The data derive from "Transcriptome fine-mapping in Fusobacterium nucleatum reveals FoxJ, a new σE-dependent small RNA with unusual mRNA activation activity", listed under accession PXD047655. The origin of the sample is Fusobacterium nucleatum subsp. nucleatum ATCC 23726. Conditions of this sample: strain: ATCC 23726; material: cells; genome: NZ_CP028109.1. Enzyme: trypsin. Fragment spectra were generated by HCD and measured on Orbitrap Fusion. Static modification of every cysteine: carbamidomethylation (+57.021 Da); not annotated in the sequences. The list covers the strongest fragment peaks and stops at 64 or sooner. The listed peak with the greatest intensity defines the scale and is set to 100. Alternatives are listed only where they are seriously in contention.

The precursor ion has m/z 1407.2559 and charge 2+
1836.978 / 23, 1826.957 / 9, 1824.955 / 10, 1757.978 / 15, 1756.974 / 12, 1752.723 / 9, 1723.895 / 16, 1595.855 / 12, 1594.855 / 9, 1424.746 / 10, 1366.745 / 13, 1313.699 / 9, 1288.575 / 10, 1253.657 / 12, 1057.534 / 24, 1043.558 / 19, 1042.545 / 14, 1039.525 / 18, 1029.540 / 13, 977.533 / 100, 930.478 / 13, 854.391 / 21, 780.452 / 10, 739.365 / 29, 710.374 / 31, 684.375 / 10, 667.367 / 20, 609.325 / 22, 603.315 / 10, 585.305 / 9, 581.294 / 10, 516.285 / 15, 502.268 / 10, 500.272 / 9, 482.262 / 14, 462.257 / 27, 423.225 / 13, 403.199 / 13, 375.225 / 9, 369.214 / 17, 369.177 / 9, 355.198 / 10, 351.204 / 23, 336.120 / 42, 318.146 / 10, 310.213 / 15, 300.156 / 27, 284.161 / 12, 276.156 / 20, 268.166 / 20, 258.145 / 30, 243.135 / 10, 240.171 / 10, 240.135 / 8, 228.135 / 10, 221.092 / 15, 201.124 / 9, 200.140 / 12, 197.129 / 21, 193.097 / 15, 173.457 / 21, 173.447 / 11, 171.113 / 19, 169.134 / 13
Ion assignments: 276.156 y2; 375.225 y3; 462.257 y4; 609.325 y5; 710.374 y6; 977.533 y9; 1756.974 y16; 171.113 b2; 300.156 b3; 500.272 b5; 1057.534 b10; 1253.657 b12; 1366.745 b13; 1594.855 b15; 1723.895 b16; 1836.978 b17; 258.145 y2-H2O; 1313.699 y24-NH3++; 482.262 b5-H2O; 1039.525 b10-H2O; 1043.558 b20-H2O++; 1029.540 a10; 169.134 int PV-CO; 193.097 int GY-CO; 197.129 int PV; 201.124 int IS; 221.092 int GY; 243.135 int LE; 268.166 int IPG; 310.213 int PVI; 369.214 int PGIT; 516.285 int PGITF; 603.315 int PGITFS; 667.367 int PVIIDE; 1595.855 b15 iso1; 1757.978 y16 iso1
Proposed sequence: GLEISLGYSHPVIIDEIPGITFSVEK, probability 0.98
Molecular formula: C130H205N29O40
Monoisotopic mass: 2812.4899 Da
Error: +2.6 ppm
Intensity explained: 64%
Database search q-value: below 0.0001
Protein's organism: Fusobacterium nucleatum